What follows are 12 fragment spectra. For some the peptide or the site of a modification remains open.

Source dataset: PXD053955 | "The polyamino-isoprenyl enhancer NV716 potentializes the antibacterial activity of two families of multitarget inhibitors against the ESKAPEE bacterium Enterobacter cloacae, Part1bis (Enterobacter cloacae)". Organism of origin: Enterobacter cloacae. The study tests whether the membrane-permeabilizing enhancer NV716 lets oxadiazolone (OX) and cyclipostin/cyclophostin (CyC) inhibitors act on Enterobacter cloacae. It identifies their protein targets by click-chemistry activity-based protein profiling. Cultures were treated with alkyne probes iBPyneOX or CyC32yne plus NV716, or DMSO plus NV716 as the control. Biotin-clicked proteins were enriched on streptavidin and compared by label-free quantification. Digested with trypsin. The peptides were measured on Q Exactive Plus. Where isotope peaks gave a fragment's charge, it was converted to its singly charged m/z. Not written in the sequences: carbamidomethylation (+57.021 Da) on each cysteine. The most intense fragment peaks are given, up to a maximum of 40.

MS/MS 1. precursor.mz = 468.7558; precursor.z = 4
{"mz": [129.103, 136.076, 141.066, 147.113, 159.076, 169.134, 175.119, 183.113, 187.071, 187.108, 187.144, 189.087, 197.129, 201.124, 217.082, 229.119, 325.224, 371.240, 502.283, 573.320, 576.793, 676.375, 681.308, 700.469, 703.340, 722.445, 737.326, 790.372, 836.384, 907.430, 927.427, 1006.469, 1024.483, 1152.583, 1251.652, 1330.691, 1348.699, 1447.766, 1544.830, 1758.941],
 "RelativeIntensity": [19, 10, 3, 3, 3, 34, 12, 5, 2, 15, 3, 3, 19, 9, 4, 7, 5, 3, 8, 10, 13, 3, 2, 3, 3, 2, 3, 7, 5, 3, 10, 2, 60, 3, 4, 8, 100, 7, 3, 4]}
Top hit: LDVPVPVKPHSGNEIDR (confidence 99%)
Molecular formula: C82H134N24O26
From protein: Tar ligand binding domain-containing protein (HWQ14_16170, A0A7H8UGV2)
Position in protein: 230-246
Peak assignments: y1 (175.119); y6 (703.340); y7 (790.372); y8 (927.427); y9 (1024.483); y10 (1152.583); y10++ (576.793); y11 (1251.652); y12 (1348.699); y13 (1447.766); y14 (1544.830); y16 (1758.941); b2 (229.119); y9-H2O (1006.469); y12-H2O (1330.691); a2 (201.124); internal-VP-CO (169.134); internal-VP (197.129); internal-PVK (325.224)

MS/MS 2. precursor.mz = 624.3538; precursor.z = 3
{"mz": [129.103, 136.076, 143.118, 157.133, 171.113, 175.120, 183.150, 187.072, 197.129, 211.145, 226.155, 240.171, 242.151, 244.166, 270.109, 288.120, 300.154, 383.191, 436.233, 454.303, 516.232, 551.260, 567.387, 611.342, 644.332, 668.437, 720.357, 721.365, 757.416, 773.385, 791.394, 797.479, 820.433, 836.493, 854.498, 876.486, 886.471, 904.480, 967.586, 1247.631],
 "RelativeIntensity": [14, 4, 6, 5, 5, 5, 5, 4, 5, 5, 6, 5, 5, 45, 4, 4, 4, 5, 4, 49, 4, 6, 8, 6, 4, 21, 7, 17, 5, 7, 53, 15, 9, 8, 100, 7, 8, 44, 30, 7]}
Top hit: FKESVEAILGETLPLPK (confidence 99%)
Molecular formula: C87H143N19O26
Peak assignments: y2 (244.166); y4 (454.303); y5 (567.387); y6 (668.437); y7 (797.479); y8 (854.498); y9 (967.586); b6 (720.357); b7 (791.394); b8 (904.480); y1-H2O (129.103); y2-H2O (226.155); y8-H2O (836.493); b7-H2O (773.385); b8-H2O (886.471); b12-NH3++ (644.332); a8 (876.486); internal-LG-CO (143.118); internal-LG (171.113); internal-LP-CO (183.150); internal-GE (187.072); internal-LP (211.145); internal-GET-H2O (270.109); internal-GET (288.120); internal-VEA (300.154)

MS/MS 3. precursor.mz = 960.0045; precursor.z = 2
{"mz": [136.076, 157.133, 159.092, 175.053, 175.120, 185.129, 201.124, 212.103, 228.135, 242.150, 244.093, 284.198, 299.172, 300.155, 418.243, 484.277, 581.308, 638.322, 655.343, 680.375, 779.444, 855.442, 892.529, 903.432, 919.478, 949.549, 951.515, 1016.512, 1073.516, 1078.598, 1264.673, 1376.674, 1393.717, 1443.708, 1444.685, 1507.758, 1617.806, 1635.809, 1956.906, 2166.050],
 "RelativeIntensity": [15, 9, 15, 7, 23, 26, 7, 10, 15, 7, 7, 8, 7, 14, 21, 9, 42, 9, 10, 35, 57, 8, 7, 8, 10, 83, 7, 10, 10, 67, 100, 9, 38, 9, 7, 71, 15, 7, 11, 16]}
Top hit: LAVQNEWEGIVVYGSVR (confidence 35%); else IAVQNEWEGLVVYGSVR (confidence 30%); else IAVQNEWEGIVVYGSVR (confidence 30%)
Peak assignments (best match): y1 (175.120); y4 (418.243); y5 (581.308); y6 (680.375); y7 (779.444); y8 (892.529); y9 (949.549); y10 (1078.598); y11 (1264.673); y12 (1393.717); y13 (1507.758); y14 (1635.809); b2 (185.129); b3 (284.198); b6 (655.343); y14-H2O (1617.806); b6-NH3 (638.322); a2 (157.133); internal-VQ (228.135); internal-NE (244.093); internal-AVQ (299.172); internal-EGI (300.155); immonium Y (136.076); immonium W (159.092)

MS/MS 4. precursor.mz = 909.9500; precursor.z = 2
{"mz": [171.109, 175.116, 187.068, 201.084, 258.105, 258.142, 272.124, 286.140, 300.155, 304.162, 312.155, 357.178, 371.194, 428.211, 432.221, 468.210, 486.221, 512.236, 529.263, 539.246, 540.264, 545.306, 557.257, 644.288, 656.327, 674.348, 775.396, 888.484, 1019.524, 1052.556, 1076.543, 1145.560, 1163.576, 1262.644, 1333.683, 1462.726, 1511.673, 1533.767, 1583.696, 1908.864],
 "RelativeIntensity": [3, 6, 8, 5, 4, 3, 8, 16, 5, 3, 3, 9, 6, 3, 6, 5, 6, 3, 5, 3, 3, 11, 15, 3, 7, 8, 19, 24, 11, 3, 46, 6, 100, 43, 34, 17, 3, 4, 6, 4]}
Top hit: GEVAEAVSGMLTELQER (confidence 99%)
Molecular formula: C75H127N21O29S
From protein: Tryptophan--tRNA ligase (trpS, A0A7H8UC09)
Position in protein: 275-291
Peak assignments: y2 (304.162); y3 (432.221); y4 (545.306); y5 (674.348); y6 (775.396); y7 (888.484); y8 (1019.524); y9 (1076.543); y10 (1163.576); y11 (1262.644); y12 (1333.683); y13 (1462.726); y14 (1533.767); b3 (286.140); b4 (357.178); b5 (486.221); b6 (557.257); b7 (656.327); b12 (1145.560); b5-H2O (468.210); b6-H2O (539.246); a6 (529.263); internal-VA (171.109); internal-AE (201.084); internal-QE (258.105); internal-AVS (258.142); internal-AEA (272.124); internal-EVA (300.155); internal-ELQ (371.194)

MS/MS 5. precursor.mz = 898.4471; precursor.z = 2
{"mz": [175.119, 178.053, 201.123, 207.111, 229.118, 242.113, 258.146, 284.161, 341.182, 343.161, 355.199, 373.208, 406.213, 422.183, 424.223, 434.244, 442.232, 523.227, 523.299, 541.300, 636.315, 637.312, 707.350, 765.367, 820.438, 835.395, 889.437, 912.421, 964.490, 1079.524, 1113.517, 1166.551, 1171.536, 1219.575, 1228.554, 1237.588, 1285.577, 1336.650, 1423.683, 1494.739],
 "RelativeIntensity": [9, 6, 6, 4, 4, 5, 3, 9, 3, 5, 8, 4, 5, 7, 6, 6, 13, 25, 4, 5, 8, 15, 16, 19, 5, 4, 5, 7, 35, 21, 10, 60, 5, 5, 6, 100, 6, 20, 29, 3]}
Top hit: VTTASVASDGSLAITCSR (confidence 99%)
Molecular formula: C72H126N22O29S
Peak assignments: y1 (175.119); y3 (422.183); y4 (523.227); y5 (636.315); y6 (707.350); y7 (820.438); y9 (964.490); y10 (1079.524); y11 (1166.551); y12 (1237.588); y13 (1336.650); y14 (1423.683); y15 (1494.739); b2 (201.123); b4 (373.208); b10 (889.437); y12-H2O (1219.575); b3-H2O (284.161); b4-H2O (355.199); b5-H2O (442.232); b6-H2O (541.300); internal-ASV (258.146)

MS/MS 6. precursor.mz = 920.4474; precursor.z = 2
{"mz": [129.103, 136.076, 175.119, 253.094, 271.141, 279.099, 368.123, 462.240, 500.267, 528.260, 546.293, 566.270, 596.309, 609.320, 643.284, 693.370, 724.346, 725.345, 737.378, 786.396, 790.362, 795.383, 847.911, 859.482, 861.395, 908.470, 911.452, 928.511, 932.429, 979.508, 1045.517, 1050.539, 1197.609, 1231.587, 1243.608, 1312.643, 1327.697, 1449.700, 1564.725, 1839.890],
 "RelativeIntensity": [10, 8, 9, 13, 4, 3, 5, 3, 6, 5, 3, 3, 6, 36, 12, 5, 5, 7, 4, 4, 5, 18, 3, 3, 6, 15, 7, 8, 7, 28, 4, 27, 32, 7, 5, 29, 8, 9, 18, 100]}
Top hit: FKDHDFAAIADFGMVR (confidence 99%)
Molecular formula: C84H122N22O23S
Peak assignments: y1 (175.119); y5 (609.320); y6 (724.346); y7 (795.383); y8 (908.470); y9 (979.508); y10 (1050.539); y11 (1197.609); y12 (1312.643); y13 (1449.700); y13++ (725.345); y14 (1564.725); b4 (528.260); b5 (643.284); b6 (790.362); b7 (861.395); b8 (932.429); b9 (1045.517); b11 (1231.587); a4 (500.267); parent-H2O++ (911.452); parent (1839.890); internal-DH (253.094); internal-DHD (368.123)

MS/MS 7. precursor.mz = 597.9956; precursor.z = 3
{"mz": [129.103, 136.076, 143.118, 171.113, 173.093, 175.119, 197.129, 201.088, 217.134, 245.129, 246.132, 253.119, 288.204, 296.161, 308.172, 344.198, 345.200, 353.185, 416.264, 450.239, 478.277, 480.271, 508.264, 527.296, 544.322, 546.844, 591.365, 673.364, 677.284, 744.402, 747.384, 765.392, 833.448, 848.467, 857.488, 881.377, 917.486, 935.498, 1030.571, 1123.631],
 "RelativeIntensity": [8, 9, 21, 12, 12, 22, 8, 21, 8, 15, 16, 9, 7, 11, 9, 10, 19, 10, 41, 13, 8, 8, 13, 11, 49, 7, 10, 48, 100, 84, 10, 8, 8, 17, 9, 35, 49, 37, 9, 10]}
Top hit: AVGLHLQESIAEQGALR (confidence 99%)
Molecular formula: C77H130N24O25
Peak assignments: y1 (175.119); y2 (288.204); y4 (416.264); y5 (544.322); y6 (673.364); y7 (744.402); y8 (857.488); b2 (171.113); b5 (478.277); b6 (591.365); b8 (848.467); b9 (935.498); y5-NH3 (527.296); b9-H2O (917.486); b10-H2O (1030.571); a2 (143.118); internal-AE-CO (173.093); internal-AE (201.088); internal-GLH (308.172)

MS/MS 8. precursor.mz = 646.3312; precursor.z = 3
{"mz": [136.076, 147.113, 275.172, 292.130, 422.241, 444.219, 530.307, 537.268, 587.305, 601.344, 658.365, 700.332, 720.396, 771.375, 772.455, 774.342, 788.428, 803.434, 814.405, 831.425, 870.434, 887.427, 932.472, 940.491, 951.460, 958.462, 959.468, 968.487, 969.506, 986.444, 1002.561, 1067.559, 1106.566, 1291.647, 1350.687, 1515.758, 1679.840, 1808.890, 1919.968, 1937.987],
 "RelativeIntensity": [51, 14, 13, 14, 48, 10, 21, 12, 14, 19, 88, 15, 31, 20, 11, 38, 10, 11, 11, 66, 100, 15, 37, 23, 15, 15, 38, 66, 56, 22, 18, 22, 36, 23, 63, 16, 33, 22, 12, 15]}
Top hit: KESELPFHVVAYDFGAK (confidence 99%)
Molecular formula: C91H133N21O26
Peak assignments: y1 (147.113); y3 (275.172); y4 (422.241); y5 (537.268); y6 (700.332); y7 (771.375); y8 (870.434); y9 (969.506); y10 (1106.566); y12 (1350.687); y15 (1679.840); y16 (1808.890); b5 (587.305); b7 (831.425); b8 (968.487); b9 (1067.559); b13 (1515.758); b7-NH3 (814.405); b8-NH3 (951.460); b16-NH3++ (887.427); a7 (803.434); a8 (940.491); immonium Y (136.076)

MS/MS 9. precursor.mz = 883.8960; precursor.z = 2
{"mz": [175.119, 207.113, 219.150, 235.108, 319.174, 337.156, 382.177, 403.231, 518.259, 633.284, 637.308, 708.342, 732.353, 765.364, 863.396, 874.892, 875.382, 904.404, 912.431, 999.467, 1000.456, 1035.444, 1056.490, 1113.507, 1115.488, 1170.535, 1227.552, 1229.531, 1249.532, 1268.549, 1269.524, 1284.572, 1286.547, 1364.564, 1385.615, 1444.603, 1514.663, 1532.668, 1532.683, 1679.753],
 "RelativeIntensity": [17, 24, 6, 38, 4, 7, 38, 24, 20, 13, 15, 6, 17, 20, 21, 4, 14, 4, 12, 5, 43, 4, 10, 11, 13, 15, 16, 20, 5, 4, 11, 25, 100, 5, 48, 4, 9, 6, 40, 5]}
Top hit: SFFVGNDHMVDDVER (confidence 99%)
Molecular formula: C76H111N21O26S
From protein: Fructose-1,6-bisphosphatase class 1 (fbp, A0A7H8UAK5)
Position in protein: 310-324
Peak assignments: y1 (175.119); y3 (403.231); y4 (518.259); y5 (633.284); y6 (732.353); y7 (863.396); y8 (1000.456); y9 (1115.488); y10 (1229.531); y11 (1286.547); y12 (1385.615); y13 (1532.683); y14 (1679.753); b2 (235.108); b3 (382.177); b8 (904.404); b9 (1035.444); b11 (1249.532); b12 (1364.564); y11-NH3 (1269.524); y13-H2O (1514.663); a2 (207.113); parent-H2O++ (874.892); parent-NH3++ (875.382)

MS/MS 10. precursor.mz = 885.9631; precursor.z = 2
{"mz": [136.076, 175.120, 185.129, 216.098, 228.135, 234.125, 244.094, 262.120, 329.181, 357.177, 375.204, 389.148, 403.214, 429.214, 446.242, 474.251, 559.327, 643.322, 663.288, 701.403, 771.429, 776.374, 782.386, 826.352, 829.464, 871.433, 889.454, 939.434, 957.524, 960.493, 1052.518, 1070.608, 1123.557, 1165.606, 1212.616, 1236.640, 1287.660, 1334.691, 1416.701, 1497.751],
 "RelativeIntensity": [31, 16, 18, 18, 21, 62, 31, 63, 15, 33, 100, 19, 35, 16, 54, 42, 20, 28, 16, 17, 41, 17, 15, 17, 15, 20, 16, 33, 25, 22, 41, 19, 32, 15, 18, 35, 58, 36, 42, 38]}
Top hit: NFLALLNNPAHEYIAA (confidence 90%)
Molecular formula: C82H123N21O23
From protein: Octanoyltransferase (lipB, A0A7H8UK48)
Position in protein: 198-213
Peak assignments: y8 (871.433); y11 (1212.616); b2 (262.120); b3 (375.204); b4 (446.242); b5 (559.327); b12 (1334.691); b13 (1497.751); b4-NH3 (429.214); a2 (234.125); immonium Y (136.076)

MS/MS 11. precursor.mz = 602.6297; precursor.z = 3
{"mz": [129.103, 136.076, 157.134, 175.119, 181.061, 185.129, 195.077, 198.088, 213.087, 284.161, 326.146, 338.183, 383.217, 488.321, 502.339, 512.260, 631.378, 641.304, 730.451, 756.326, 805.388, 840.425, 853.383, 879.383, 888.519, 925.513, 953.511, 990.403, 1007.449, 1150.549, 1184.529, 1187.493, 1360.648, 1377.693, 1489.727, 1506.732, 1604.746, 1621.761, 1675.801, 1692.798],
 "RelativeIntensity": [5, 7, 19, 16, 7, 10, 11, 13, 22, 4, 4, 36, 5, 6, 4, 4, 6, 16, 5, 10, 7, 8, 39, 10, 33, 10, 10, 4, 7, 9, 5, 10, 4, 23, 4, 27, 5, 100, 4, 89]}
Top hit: LADEARPSLPDEEHAR (confidence 99%)
Molecular formula: C75H120N24O28
From protein: SEC-C domain-containing protein (HWQ14_16325, A0A7H8UI14)
Position in protein: 684-699
Peak assignments: y1 (175.119); y3 (383.217); y4 (512.260); y5 (641.304); y6 (756.326); y7 (853.383); y10 (1150.549); y12 (1377.693); y13 (1506.732); y14 (1621.761); y15 (1692.798); b2 (185.129); b8 (840.425); b9 (953.511); y14-NH3 (1604.746); a2 (157.134); a9 (925.513); internal-PD (213.087)

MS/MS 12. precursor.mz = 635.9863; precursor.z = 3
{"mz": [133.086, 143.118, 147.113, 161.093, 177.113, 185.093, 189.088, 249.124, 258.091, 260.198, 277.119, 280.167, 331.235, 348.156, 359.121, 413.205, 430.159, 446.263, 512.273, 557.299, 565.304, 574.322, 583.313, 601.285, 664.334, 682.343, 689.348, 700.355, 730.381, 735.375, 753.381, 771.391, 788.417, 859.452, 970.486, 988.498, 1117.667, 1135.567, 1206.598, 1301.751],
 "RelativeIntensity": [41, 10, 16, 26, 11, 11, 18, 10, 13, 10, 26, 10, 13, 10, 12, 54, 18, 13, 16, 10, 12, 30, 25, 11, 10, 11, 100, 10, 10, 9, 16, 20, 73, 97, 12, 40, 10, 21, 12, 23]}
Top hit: TSPSIDVAFEAVDQDAIK (confidence 99%)
Molecular formula: C83H132N20O31
From protein: Isoleucine--tRNA ligase (ileS, A0A7H8U9I7)
Position in protein: 206-223
Peak assignments: y1 (147.113); y2 (260.198); y3 (331.235); y4 (446.263); y5 (574.322); y6 (689.348); y7 (788.417); y8 (859.452); y9 (988.498); y10 (1135.567); y11 (1206.598); b2 (189.088); b6 (601.285); b7 (700.355); b8 (771.391); y5-NH3 (557.299); y9-H2O (970.486); b7-H2O (682.343); b8-H2O (753.381); a2 (161.093); internal-SP (185.093); internal-FE-CO (249.124); internal-FE (277.119); internal-AFE (348.156); internal-DQD (359.121); internal-PSID (413.205); internal-DQDA (430.159); internal-PSIDV (512.273); internal-PSIDVA (583.313)